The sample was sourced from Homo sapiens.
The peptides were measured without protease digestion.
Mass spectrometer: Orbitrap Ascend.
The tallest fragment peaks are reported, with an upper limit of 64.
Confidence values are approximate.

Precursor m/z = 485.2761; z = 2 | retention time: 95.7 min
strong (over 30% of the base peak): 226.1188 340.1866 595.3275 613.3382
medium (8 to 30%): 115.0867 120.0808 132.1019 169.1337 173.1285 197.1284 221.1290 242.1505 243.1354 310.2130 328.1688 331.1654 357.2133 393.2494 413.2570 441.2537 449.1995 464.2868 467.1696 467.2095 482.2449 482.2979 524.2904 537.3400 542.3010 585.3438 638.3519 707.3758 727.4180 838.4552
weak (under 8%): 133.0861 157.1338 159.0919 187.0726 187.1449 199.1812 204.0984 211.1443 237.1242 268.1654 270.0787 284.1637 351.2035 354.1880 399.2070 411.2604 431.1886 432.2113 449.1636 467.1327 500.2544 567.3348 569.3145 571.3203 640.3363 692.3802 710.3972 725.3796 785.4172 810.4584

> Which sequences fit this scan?
- MPVLTAPQL (prob. 0.95)

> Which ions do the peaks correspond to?
- y1, 132.1019
- internal-PV-CO, 169.1337
- internal-PV, 197.1284
- internal-PQ, 226.1188
- y2-H2O, 242.1505
- y2-NH3, 243.1354
- internal-PVL, 310.2130
- b3, 328.1688
- y3-NH3, 340.1866
- y3, 357.2133
- internal-PVLT, 411.2604
- a4, 413.2570
- b4, 441.2537
- internal-PVLTA, 482.2979
- b5-H2O, 524.2904
- b5, 542.3010
- a6, 585.3438
- b6-H2O, 595.3275
- b6, 613.3382
- b7-H2O, 692.3802
- b7, 710.3972
- a8, 810.4584
- b8, 838.4552